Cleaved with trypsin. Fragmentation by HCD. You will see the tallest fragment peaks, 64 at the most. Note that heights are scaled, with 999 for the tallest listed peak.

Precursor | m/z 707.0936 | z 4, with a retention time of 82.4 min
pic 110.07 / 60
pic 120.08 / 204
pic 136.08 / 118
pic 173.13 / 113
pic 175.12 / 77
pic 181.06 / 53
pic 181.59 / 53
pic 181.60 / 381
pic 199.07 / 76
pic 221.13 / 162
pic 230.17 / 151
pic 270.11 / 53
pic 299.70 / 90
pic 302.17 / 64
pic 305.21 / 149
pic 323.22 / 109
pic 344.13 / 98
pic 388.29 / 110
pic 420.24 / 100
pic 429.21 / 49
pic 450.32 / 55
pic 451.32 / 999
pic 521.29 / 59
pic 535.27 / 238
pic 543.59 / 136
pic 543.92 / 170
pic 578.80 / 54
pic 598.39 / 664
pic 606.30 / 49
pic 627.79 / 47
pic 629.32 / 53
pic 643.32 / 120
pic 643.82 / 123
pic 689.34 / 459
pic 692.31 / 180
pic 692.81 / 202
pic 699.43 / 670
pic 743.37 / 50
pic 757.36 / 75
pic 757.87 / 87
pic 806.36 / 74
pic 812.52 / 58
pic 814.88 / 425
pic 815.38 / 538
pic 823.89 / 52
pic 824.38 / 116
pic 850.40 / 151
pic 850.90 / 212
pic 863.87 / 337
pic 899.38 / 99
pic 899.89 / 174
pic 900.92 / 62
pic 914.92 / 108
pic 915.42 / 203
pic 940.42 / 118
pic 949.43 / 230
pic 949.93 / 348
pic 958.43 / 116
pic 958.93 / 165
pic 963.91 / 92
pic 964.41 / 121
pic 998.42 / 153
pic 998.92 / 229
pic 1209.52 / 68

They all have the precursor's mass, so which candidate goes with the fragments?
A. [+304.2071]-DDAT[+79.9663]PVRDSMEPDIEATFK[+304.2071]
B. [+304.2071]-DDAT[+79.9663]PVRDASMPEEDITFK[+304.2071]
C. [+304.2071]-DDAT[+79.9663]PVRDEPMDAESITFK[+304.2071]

It's C: [+304.2071]-DDAT[+79.9663]PVRDEPMDAESITFK[+304.2071]. For the b and y ions, the match counts are 8 for A, 10 for B and 14 for C.

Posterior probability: 0.99
Peak identities: {"120.08": "immonium F", "299.70": "y_2++", "302.17": "internal-SIT", "305.21": "whole tag", "344.13": "internal-PMD", "420.24": "b_1+", "451.32": "y_1+", "521.29": "b_7-H3PO4++", "535.27": "b_2+", "578.80": "b_8-H3PO4++", "598.39": "y_2+", "606.30": "b_3+", "627.79": "b_8++", "643.32": "b_9-H3PO4++", "643.82": "b_9-H3PO4++ iso1", "689.34": "b_4-H3PO4+", "692.31": "b_9++", "692.81": "b_9++ iso1", "699.43": "y_3+", "757.36": "b_11-H3PO4++", "757.87": "b_11-H3PO4++ iso1", "806.36": "b_11++", "812.52": "y_4+", "814.88": "b_12-H3PO4++", "815.38": "b_12-H3PO4++ iso1", "850.40": "b_13-H3PO4++", "850.90": "b_13-H3PO4++ iso1", "863.87": "b_12++", "899.38": "b_13++", "899.89": "b_13++ iso1", "914.92": "b_14-H3PO4++", "915.42": "b_14-H3PO4++ iso1", "958.43": "b_15-H3PO4++", "958.93": "b_15-H3PO4++ iso1", "963.91": "b_14++", "964.41": "b_14++ iso1", "998.42": "b_15-H2O++", "998.92": "b_15-NH3++"}